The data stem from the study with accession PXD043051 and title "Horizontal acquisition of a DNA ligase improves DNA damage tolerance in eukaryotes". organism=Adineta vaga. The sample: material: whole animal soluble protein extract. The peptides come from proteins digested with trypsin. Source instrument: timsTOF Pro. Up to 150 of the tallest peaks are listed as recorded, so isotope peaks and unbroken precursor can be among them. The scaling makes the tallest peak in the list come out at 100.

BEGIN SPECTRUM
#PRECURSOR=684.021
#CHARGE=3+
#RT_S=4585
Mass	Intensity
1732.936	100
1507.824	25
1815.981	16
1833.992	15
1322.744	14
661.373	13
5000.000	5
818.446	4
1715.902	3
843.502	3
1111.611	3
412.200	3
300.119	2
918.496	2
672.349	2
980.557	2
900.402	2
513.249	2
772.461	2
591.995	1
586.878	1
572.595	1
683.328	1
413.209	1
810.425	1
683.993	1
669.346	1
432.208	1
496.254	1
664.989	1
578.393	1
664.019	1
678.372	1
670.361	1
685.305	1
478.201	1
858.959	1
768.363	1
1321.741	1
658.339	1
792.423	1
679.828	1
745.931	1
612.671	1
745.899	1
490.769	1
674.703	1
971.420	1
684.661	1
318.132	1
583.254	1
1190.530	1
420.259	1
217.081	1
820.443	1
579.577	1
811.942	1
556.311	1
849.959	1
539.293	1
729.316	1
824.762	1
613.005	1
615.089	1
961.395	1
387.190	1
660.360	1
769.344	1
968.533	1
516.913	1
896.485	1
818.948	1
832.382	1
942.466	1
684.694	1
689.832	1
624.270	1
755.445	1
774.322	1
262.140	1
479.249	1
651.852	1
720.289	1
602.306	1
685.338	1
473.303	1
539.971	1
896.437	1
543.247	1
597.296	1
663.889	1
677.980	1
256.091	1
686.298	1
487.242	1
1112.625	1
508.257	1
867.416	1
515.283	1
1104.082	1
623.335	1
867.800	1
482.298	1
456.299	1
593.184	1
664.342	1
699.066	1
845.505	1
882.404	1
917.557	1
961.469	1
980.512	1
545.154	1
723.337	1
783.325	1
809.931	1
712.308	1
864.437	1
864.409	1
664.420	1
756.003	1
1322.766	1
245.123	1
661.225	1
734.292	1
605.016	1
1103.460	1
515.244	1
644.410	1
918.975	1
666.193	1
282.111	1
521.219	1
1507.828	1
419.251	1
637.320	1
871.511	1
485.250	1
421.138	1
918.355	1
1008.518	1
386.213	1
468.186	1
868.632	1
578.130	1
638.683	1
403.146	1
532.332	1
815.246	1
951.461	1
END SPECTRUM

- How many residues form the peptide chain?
  18 residues in total.

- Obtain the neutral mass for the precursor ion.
  That works out to 2049.041 Da: (m/z − 1.00728) × 3.

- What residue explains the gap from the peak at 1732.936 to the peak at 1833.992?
  The spacing of 101.056 matches threonine (T), whose residue mass is 101.048.

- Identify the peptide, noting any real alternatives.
  DTTPQWPIMHAQLLGVSR [secure]

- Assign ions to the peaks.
  * 217.081 = b2
* 245.123 = y2-NH3
* 300.119 = b3-H2O
* 318.132 = b3
* 412.200 = int(PQW)
* 513.249 = int(TPQW)
* 515.244 = a5
* 543.247 = b5
* 556.311 = y10^2
* 644.410 = y6
* 661.373 = y12^2
* 712.308 = b6-NH3
* 729.316 = b6
* 745.899 = y13-NH3^2
* 755.445 = y7-NH3
* 772.461 = y7
* 809.931 = y14-NH3^2
* 818.446 = y14^2
* 818.948 = y14^2 iso1
* 843.502 = y8
* 980.557 = y9
* 1111.611 = y10
* 1190.530 = b10-NH3
* 1321.741 = y12
* 1507.824 = y13
* 1715.902 = y15-NH3
* 1732.936 = y15
* 1815.981 = y16-H2O
* 1833.992 = y16